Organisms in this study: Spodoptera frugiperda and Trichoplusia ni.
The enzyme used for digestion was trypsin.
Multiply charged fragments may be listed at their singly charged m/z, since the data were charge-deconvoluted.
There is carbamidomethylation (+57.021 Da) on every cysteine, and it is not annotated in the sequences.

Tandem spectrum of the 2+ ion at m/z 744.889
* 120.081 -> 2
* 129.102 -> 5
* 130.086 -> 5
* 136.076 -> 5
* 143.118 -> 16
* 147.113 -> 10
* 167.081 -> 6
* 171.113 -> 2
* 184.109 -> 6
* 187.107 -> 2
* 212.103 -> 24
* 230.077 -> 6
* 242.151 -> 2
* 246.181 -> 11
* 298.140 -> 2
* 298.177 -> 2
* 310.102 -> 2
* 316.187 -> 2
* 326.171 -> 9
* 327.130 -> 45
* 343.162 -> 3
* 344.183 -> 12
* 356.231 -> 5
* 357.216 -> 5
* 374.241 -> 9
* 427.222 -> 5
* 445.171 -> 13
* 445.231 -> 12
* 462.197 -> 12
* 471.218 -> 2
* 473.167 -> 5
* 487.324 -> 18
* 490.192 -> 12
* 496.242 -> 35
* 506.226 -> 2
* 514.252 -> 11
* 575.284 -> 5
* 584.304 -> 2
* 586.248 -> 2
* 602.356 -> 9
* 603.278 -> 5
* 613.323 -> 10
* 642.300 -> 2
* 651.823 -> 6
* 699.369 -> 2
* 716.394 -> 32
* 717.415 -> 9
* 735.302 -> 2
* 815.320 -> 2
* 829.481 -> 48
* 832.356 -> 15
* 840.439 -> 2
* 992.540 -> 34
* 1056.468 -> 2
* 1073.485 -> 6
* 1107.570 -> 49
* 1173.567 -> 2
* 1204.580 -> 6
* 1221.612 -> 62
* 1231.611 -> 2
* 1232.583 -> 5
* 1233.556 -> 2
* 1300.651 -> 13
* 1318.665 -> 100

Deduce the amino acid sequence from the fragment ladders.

The neutral mass calculated from the precursor m/z 744.889 and charge 2+ is 1487.763 Da.

y ladder as read from the C-terminus, with water plus a proton (19.018) as the base:
y1 147.113: +128.095 = K
y2 246.181: +99.068 = V
y3 374.241: +128.060 = Q
y4 487.324: +113.083 = L/I
y5 602.356: +115.032 = D
y6 716.394: +114.038 = N
y7 829.481: +113.087 = L/I
y8 992.540: +163.059 = Y
y9 1107.570: +115.030 = D
y10 1221.612: +114.042 = N
y11 1318.665: +97.053 = P
Between the last y ion and the whole peptide (MH+): 170.11 = maybe A + V, or G + L/I; order not shown

These singly charged ions give only part of the sequence: (170.11 Da)PNDYLNDLQVK. Each L may be isoleucine.

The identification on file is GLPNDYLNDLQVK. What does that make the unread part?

Gap 170.11 -> GL (170.106)
Calculated mass 1487.762 Da; observed 1487.763 Da.

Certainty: almost certain, 99%
Fragment assignments: 129.102: y1-H2O, 130.086: y1-NH3, 136.076: Imm-Y, 143.118: a2, 147.113: y1, 171.113: b2, 184.109: PN-CO internal, 212.103: PN internal, 230.077: ND internal, 242.151: LQ internal, 246.181: y2, 327.130: PND internal, 343.162: LND internal, 356.231: y3-H2O, 357.216: y3-NH3, 374.241: y3, 471.218: NDLQ internal, 487.324: y4, 490.192: PNDY internal, 506.226: NDYL internal, 602.356: y5, 603.278: PNDYL internal, 699.369: y6-NH3, 716.394: y6, 829.481: y7, 992.540: y8, 1107.570: y9, 1204.580: y10-NH3, 1221.612: y10, 1300.651: y11-H2O, 1318.665: y11